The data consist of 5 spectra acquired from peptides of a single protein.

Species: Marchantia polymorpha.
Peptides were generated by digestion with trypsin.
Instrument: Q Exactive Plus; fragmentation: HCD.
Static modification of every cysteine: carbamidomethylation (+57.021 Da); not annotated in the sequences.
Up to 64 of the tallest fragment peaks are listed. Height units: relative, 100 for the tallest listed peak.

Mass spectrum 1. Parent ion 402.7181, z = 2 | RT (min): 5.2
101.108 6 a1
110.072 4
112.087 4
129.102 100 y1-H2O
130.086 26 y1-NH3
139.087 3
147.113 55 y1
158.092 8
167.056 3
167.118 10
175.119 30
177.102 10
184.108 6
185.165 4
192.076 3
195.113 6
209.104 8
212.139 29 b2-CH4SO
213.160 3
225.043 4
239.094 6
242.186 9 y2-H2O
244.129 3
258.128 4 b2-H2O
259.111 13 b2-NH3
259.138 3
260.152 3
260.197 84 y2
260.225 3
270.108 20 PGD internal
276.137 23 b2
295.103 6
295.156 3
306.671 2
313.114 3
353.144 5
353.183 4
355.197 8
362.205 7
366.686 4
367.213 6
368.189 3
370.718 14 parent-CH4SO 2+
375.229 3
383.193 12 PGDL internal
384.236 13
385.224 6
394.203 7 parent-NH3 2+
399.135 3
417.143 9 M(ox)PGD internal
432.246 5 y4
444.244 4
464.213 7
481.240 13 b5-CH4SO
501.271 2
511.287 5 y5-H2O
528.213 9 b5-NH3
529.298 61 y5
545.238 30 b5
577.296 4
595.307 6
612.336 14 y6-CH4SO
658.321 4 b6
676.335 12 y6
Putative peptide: KM(ox)PGDLK
Est. probability: 99%

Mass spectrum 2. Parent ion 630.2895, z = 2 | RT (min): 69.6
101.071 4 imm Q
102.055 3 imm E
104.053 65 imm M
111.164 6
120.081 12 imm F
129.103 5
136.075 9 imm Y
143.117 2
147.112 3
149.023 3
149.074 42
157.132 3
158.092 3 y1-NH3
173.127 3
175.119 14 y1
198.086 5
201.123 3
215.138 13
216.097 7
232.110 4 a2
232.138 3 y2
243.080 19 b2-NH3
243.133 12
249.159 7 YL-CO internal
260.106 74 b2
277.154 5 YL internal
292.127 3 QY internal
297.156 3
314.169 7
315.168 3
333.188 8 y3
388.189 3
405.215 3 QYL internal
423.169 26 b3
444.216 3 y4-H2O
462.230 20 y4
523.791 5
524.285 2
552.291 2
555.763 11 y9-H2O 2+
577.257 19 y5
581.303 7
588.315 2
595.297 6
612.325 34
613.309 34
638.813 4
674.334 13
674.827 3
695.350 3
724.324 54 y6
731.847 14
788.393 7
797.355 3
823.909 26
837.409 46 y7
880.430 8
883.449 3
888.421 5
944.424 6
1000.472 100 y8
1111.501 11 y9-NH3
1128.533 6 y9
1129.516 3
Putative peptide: MQYLFDETGR
Est. probability: 99%

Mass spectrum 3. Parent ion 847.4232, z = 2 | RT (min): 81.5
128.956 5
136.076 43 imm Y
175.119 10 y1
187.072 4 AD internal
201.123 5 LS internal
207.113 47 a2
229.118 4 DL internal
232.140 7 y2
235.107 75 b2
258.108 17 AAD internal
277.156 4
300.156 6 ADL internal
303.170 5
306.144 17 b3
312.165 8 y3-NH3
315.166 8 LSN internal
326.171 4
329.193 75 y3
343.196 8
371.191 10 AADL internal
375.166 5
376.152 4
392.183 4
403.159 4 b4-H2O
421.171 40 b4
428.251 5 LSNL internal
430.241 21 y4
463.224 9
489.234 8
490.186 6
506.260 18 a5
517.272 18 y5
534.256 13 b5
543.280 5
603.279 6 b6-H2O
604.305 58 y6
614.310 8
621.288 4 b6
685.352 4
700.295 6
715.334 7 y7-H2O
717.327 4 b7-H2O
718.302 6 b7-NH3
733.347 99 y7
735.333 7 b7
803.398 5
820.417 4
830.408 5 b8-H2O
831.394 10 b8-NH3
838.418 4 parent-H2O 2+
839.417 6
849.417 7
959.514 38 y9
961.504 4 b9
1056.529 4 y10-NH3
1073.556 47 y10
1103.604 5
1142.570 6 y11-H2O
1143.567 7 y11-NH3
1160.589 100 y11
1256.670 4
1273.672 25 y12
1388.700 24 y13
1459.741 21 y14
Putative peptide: YAADLSNLIESSTPGR
Est. probability: 99%

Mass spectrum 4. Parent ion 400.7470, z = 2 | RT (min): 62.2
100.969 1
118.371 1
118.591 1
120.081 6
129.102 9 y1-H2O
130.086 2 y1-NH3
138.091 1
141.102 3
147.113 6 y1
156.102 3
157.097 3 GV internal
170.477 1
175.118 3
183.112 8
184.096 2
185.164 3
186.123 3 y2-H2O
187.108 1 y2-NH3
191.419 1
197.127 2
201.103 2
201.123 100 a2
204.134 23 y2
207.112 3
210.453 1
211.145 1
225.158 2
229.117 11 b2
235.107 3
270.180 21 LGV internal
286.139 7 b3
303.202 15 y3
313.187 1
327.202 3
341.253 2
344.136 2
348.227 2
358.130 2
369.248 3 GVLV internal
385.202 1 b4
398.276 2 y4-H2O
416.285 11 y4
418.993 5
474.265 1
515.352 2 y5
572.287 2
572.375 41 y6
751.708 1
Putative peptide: DLGVLVGK
Est. probability: 99%

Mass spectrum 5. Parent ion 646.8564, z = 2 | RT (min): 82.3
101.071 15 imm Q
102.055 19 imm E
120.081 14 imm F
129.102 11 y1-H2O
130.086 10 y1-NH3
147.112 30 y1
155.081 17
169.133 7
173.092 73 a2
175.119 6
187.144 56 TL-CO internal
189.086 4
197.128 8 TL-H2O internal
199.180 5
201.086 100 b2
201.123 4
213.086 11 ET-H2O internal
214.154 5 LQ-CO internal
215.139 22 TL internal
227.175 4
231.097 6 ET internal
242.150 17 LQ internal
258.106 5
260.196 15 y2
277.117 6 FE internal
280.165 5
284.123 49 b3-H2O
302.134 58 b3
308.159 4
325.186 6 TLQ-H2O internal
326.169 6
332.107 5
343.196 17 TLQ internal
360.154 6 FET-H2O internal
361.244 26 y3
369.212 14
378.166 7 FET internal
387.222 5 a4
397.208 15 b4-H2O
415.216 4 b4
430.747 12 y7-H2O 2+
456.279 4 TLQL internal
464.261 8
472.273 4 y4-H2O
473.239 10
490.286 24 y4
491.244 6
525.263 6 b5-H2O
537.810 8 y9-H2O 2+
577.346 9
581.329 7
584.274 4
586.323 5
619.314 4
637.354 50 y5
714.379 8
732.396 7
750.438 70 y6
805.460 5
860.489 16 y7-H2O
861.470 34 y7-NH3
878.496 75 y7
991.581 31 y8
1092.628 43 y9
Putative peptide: AETLQLFETIK
Est. probability: 99%

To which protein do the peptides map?
alanine--glyoxylate transaminase (AXG93_3337s1000, A0A176W3M4).

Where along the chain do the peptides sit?
MQYLFDETGR (95-104), KMPGDLK (158-164), YAADLSNLIESSTPGR (245-260), AETLQLFETIK (433-443), DLGVLVGK (444-451).

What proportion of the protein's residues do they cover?
Of 486 residues, they cover 52 (11%).